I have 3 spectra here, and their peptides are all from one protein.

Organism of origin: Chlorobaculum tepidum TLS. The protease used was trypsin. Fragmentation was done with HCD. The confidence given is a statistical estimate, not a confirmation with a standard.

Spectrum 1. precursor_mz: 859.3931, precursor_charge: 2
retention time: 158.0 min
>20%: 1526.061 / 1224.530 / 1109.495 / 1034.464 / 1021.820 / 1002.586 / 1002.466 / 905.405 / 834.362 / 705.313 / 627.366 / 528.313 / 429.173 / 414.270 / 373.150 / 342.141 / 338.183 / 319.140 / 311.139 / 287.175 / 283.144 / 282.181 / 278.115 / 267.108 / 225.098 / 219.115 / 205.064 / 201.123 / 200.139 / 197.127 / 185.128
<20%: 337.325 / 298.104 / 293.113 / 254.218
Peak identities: 342.141 [y3], 429.173 [y4], 705.313 [y6], 834.362 [y7], 905.405 [y8], 1109.495 [y10], 185.128 [b2], 1034.464 [y9-H2O], 319.140 [NGF internal], 338.183 [LSH internal]
Candidate sequences:
1. LAFYNGFAEYLSHEG | 99%

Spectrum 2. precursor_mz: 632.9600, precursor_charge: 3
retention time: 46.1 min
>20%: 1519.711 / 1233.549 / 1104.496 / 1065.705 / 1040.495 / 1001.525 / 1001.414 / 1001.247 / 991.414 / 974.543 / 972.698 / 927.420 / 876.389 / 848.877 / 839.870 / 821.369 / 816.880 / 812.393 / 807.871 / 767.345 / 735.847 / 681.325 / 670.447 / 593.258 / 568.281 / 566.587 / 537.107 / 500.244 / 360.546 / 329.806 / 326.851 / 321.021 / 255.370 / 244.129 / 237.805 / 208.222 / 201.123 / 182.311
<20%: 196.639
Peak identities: 500.244 [y4], 876.389 [y7], 991.414 [y8], 1104.496 [y9], 1233.549 [y10], 681.325 [y11^2+], 767.345 [y13^2+], 848.877 [y14^2+], 201.123 [b2], 812.393 [y7-CH4SO], 927.420 [y8-CH4SO], 1040.495 [y9-CH4SO], 816.880 [y14-CH4SO^2+], 839.870 [y14-H2O^2+]
Candidate sequences:
1. TVYGDKEIDTM(ox)QESHK | 99%

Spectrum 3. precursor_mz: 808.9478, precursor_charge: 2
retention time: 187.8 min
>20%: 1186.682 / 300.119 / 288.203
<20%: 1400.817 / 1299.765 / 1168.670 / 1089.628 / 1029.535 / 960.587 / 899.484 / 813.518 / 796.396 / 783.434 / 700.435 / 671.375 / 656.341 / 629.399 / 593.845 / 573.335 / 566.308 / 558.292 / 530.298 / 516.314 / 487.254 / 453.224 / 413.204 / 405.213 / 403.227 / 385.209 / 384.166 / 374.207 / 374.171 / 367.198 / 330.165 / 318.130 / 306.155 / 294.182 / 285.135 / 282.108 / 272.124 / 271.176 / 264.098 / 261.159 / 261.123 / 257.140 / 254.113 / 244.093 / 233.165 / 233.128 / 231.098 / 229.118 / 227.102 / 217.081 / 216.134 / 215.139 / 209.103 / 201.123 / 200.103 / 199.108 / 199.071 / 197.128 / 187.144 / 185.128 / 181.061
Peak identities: 288.203 [y2], 403.227 [y3], 516.314 [y4], 629.399 [y5], 700.435 [y6], 813.518 [y7], 960.587 [y8], 1089.628 [y9], 1186.682 [y10], 593.845 [y10^2+], 1299.765 [y11], 1400.817 [y12], 217.081 [b2], 318.130 [b3], 271.176 [y2-NH3], 1168.670 [y10-H2O], 199.071 [b2-H2O], 300.119 [b3-H2O], 413.204 [b4-H2O], 185.128 [LA internal], 187.144 [TL-CO internal], 197.128 [TL-H2O internal], 199.108 [PE-CO internal], 201.123 [LD-CO internal], 215.139 [TL internal], 227.102 [PE internal], 229.118 [LD internal], 233.165 [FL-CO internal], 261.159 [FL internal], 374.171 [PEF internal], 487.254 [LPEF internal], 558.292 [PEFLA internal], 671.375 [PEFLAL internal]
Candidate sequences:
1. ESTLPEFLALLDIR | 99%

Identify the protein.
Hydrogenase/sulfur reductase, delta subunit (hydD, Q8KB96).

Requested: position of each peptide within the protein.
ESTLPEFLALLDIR (32-45), TVYGDKEIDTMQESHK (113-128), LAFYNGFAEYLSHEG (241-255).

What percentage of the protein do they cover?
They cover 45 of 255 residues (18%).